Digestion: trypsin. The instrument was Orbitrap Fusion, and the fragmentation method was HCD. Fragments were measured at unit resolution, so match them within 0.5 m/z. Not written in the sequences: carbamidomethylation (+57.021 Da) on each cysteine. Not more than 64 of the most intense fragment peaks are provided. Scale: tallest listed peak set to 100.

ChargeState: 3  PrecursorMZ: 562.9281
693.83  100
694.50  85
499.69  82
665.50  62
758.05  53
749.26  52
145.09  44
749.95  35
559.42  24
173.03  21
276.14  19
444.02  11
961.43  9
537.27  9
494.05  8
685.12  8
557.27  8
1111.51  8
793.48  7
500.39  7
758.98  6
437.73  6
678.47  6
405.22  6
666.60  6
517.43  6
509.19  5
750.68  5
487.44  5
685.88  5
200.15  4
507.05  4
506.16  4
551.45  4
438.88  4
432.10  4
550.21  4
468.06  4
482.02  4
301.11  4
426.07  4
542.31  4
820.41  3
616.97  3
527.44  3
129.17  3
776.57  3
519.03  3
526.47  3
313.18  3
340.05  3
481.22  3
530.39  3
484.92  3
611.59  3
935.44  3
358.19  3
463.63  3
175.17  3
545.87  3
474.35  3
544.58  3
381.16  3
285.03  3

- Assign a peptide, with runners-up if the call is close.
  #1 TAQGPDRPGEDGTETR [0.99]

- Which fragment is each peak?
  a2 at 145.09; b2 at 173.03; y1 at 175.17; y2 at 276.14; b3 at 301.11; b4 at 358.19; y3 at 405.22; y12³⁺ at 444.02; y9²⁺ at 481.22; y4 at 506.16; a6 at 542.31; y10²⁺ at 559.42; y11²⁺ at 616.97; y12²⁺ at 665.50; y13-H2O²⁺ or y13-NH3²⁺ at 685.12; y13²⁺ at 693.83; y14²⁺ at 758.05; y15²⁺ at 793.48; y9 at 961.43